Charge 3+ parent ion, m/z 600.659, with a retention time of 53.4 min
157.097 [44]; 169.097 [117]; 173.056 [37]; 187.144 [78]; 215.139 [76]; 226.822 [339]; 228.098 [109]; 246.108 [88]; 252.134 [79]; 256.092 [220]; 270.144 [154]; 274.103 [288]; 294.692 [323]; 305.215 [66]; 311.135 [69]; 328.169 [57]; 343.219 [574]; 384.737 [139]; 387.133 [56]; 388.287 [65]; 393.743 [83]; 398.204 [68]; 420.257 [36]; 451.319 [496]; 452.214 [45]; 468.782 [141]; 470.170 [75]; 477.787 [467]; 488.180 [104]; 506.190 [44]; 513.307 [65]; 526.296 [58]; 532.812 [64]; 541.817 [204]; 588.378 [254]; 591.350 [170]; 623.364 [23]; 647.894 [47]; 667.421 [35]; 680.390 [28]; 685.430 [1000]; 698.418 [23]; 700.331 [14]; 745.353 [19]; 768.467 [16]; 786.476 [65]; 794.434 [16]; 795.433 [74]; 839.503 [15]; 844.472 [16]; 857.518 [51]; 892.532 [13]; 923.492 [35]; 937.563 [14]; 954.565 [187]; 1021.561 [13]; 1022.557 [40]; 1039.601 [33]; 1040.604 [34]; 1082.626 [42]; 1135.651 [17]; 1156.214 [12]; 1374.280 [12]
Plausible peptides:
#1 DGTMTLVGAPATPHK[TMTpro] (prob. 0.99)
Calculated mass: 1798.9572 Da
Share of listed intensity explained: 82%
Measured neutral mass: 1798.955 Da
What each peak is:
| m/z | ion |
|---|---|
| 685.430 | y3 |
| 343.219 | y3++ |
| 451.319 | y1 |
| 477.787 | y6++ |
| 294.692 | y2++ |
| 274.103 | b3 |
| 588.378 | y2 |
| 256.092 | b3-H2O |
| 541.817 | y8++ |
| 954.565 | y6 |
| 591.350 | y9++ |
| 270.144 | PAT internal |
| 468.782 | y6-H2O++ |
| 384.737 | y4-H2O++ |
| 169.097 | AP internal |
| 488.180 | b5-H2O |
| 246.108 | a3 |
| 393.743 | y4++ |
| 252.134 | PAT-H2O internal |
| 187.144 | TL-CO internal |
| 215.139 | TL internal |
| 305.215 | cleaved tag |
| 513.307 | y7++ |
| 786.476 | y4 |
| 532.812 | y8-H2O++ |
| 387.133 | b4-H2O |
| 857.518 | y5 |
| 647.894 | y10++ |
| 506.190 | b5 |
| 157.097 | VG internal |
| 1082.626 | y8 |
| 173.056 | b2 |
| 420.257 | y5-H2O++ |
| 667.421 | y3-H2O |
| 698.418 | y11++ |
| 768.467 | y4-H2O |
| 839.503 | y5-H2O |
| 700.331 | b7-H2O |

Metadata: Proteins were cut into peptides with trypsin. Which instrument? Orbitrap Fusion Lumos.